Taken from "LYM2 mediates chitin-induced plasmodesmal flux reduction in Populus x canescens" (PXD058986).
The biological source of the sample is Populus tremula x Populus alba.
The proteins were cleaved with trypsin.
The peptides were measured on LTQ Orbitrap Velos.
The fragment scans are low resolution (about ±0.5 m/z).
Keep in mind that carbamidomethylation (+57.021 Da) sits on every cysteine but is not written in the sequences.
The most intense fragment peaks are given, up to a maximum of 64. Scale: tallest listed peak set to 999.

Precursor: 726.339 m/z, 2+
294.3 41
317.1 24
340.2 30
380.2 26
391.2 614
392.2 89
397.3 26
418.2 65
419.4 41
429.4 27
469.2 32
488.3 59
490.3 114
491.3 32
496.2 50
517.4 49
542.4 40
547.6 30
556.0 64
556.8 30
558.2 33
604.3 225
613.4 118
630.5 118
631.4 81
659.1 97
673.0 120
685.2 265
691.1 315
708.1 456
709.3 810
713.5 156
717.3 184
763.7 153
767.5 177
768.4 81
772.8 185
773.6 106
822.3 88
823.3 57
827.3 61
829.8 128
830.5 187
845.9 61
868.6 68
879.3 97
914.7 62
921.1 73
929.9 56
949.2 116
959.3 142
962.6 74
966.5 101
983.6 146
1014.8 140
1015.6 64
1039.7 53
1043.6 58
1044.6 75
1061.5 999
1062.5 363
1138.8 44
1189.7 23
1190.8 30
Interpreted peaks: y2+ +FK 294.3 | y3+ +P 391.2 | y4+ +V 490.3 | y5+ +N 604.3 | y6+ +Y 767.5 | y7+ +T 868.6 | y8+ +D 983.6 | y10++ +LE 613.4 | b3+ +[Gln->pyro-Glu]-QDL 340.2 | b4+ +E 469.2 | b6+ +DT 685.2 | b9+ +YNV 1061.5 | y8-NH3+ 966.5 | prec-H2O++ 717.3 | y3+ isotope 392.2 | y4+ isotope 491.3 | y6+ isotope 768.4 | b9+ isotope 1062.5
Call: [Gln->pyro-Glu]-QDLEDTYNVPFK 99%
Cleavages seen: 9 of 11; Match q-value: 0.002; Observed mass: 1450.663 Da